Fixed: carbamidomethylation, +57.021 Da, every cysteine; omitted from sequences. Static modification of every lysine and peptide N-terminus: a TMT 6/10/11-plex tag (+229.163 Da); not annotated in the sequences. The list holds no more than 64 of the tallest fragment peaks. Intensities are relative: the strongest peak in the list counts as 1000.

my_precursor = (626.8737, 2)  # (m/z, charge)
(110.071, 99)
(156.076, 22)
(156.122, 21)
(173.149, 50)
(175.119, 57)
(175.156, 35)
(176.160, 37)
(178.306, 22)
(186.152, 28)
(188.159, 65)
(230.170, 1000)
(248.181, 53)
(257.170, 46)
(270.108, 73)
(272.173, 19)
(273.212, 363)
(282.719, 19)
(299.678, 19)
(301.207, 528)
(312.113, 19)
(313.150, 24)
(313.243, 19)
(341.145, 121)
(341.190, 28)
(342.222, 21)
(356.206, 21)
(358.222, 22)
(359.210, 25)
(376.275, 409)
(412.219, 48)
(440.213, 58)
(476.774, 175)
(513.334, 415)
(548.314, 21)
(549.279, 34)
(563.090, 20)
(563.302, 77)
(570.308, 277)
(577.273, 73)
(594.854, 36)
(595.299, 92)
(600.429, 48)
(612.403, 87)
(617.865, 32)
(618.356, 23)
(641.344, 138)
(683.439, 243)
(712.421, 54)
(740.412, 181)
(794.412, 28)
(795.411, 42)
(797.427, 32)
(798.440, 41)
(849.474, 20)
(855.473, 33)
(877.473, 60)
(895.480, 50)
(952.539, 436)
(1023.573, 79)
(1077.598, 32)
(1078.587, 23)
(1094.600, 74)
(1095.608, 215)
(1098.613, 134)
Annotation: 376.275 is y_1; 513.334 is y_2; 612.403 is y_3; 683.439 is y_4; 342.222 is y_4 2+; 952.539 is y_7; 476.774 is y_7 2+; 301.207 is b_1; 570.308 is b_4; 641.344 is b_5; 740.412 is b_6; 877.473 is b_7; 273.212 is a_1; 712.421 is a_6; 849.474 is a_7; 617.865 is precursor-H2O 2+; 618.356 is precursor-NH3 2+; 270.108 is internal-PGD; 341.145 is internal-PGDA; 440.213 is internal-PGDAV; 577.273 is internal-PGDAVH; 110.071 is immonium H; 230.170 is intact tag
Top hit: APGDAVHK
Probability correct: 99%
Modifications: only the fixed ones
Chemical formula: C50[13C]8H95N13[15N]2O15
Matched intensity: 73%
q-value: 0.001

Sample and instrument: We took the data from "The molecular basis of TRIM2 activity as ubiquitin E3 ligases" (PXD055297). The study's record names Homo sapiens and Mus musculus. Experimental condition: method: TMT isobaric labelling, high pH reversed-phase fractionation, nanoLC-MS/MS DDA; fraction: fraction 10. The digesting enzyme was trypsin. Fragmentation technique: HCD.